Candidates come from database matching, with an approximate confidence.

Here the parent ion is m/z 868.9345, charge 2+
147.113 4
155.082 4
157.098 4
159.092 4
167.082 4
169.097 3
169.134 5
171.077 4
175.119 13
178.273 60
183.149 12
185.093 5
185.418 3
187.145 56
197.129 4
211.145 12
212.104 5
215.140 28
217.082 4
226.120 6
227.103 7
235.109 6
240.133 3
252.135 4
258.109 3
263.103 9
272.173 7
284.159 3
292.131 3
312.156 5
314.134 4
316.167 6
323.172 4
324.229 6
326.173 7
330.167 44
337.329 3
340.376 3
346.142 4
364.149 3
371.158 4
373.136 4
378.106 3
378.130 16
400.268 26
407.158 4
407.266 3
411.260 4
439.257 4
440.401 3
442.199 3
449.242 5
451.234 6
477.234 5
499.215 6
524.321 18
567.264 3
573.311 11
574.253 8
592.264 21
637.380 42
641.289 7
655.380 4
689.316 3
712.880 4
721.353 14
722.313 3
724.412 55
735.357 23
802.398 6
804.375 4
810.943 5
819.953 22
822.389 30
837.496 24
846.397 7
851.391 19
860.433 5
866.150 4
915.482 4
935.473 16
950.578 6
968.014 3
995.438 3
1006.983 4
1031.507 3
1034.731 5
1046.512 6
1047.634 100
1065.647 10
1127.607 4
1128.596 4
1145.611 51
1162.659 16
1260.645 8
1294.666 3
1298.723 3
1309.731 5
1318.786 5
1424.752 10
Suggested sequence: TLDFDPLLSPAS[Phospho]PKR (99%)
PTMs: phosphorylation on S12 | Calculated mass: 1735.8546 Da | Cleavages seen: 11 of 14 | Neutral mass: 1735.854 Da | Residues whose order the peaks leave open: T1-L2, P10-A11, P13-K14
Peak assignments: y1 175.119; y3 400.268; y4 567.264; y6 735.357; y7 822.389; y8 935.473; y10 1145.611; y10++ 573.311; y11 1260.645; b2 215.140; b3 330.167; b4 477.234; b5 592.264; b6 689.316; b7 802.398; b8 915.482; y6-H3PO4 637.380; y7-H3PO4 724.412; y7-H2O 804.375; y8-H3PO4 837.496; y9-H3PO4 950.578; y10-H3PO4 1047.634; y10-H2O 1127.607; y10-H3PO4++ 524.321; y11-H3PO4 1162.659; y12-H3PO4 1309.731; y13-H3PO4 1424.752; y13-H3PO4++ 712.880; b2-H2O 197.129; b3-H2O 312.156; b5-H2O 574.253; a2 187.145; a4 449.242; p-H3PO4++ 819.953; SP-CO internal 157.098; SP-H2O internal 167.082; PA internal 169.097; PL-CO internal 183.149; SP internal 185.093; PL internal 211.145; DF-CO internal 235.109; DF internal 263.103; PLL internal 324.229; DPL internal 326.173; DFD internal 378.130; PLLS internal 411.260; DPLL internal 439.257; y10-H2O 13C 1128.596

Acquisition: The study covers Saccharomyces cerevisiae and Homo sapiens. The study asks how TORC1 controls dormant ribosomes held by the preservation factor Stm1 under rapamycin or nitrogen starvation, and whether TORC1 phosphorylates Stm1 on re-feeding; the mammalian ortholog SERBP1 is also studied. Recorded for this sample: extract: phosphopeptides (Fe(III)-IMAC enrichment). Spectra were acquired on Orbitrap Fusion Lumos.